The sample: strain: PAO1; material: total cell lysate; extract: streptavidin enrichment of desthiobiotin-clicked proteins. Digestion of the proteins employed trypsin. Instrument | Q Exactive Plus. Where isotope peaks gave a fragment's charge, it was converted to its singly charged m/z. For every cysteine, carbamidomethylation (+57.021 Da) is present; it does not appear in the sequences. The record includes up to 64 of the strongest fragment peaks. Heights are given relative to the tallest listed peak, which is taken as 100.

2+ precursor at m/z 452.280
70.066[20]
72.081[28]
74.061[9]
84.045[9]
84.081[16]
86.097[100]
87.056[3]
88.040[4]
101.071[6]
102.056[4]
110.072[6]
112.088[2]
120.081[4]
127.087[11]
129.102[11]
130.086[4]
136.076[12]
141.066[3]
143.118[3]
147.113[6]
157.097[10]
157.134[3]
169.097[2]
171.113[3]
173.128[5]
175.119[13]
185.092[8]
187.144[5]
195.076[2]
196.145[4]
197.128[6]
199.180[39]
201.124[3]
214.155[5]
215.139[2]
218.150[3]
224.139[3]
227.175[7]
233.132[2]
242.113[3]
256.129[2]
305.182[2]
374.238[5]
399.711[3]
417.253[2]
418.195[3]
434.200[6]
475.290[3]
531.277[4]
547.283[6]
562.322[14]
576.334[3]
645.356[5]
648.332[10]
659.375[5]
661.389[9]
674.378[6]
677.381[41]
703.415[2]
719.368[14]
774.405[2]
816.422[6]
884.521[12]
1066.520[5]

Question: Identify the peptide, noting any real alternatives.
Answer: LITTTNLK (high)

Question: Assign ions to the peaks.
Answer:
86.097: Imm-L/I
677.381: y6
199.180: a2
84.081: Imm-K-NH3
129.102: y1-H2O
74.061: Imm-T
227.175: b2
147.113: y1
659.375: y6-H2O
374.238: y3
130.086: y1-NH3
576.334: y5
418.195: int. TTTN
475.290: y4
87.056: Imm-N

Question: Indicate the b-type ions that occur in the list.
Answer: b2.